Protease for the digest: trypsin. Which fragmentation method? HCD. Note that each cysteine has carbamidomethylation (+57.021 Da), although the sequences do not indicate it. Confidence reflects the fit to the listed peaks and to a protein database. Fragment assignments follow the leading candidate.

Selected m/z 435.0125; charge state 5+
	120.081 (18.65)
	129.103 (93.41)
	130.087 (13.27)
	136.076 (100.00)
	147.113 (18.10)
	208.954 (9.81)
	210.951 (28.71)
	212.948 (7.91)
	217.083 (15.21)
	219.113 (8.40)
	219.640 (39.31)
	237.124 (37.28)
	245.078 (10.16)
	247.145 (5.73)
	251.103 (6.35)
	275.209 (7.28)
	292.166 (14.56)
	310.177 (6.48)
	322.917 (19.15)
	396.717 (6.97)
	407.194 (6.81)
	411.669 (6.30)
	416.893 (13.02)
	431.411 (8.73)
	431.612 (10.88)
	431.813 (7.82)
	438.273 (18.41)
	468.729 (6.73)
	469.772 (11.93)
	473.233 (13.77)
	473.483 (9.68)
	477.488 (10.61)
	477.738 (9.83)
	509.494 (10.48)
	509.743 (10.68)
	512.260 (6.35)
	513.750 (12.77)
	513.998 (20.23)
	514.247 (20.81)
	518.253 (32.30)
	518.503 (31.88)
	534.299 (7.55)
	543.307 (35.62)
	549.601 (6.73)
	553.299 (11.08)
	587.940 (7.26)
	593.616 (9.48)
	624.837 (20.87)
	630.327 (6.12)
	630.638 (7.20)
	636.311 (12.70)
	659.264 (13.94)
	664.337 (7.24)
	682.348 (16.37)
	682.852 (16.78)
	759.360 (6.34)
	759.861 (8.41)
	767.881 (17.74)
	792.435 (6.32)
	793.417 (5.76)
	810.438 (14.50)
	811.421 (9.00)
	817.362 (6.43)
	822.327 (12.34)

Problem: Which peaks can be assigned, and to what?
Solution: 136.076 (immonium Y); 129.103 (y1-H2O); 219.640 (y3^2+); 237.124 (a2); 543.307 (y8^2+); 624.837 (y9^2+); 120.081 (immonium F); 438.273 (y3); 147.113 (y1); 767.881 (y12^2+); 682.852 (y10^2+ isotope); 682.348 (y10^2+); 217.083 (internal DE-CO); 292.166 (internal YK); 810.438 (y6); 130.087 (y1-NH3); 416.893 (y9^3+); 636.311 (y15^3+); 469.772 (y7^2+); 553.299 (y4); 431.612 (prec-NH3^5+); 245.078 (internal DE); 593.616 (y14^3+); 431.411 (prec-H2O^5+); 759.861 (y12-NH3^2+ isotope); 431.813 (prec-NH3^5+ isotope); 534.299 (y8-H2O^2+); 275.209 (y2); 396.717 (y6-H2O^2+); 407.194 (internal YKD); 512.260 (y12^3+); 759.360 (y12-NH3^2+); 792.435 (y6-H2O); 793.417 (y6-NH3)

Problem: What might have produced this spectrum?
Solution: TYKDEGNDYFKEKDYKK - firm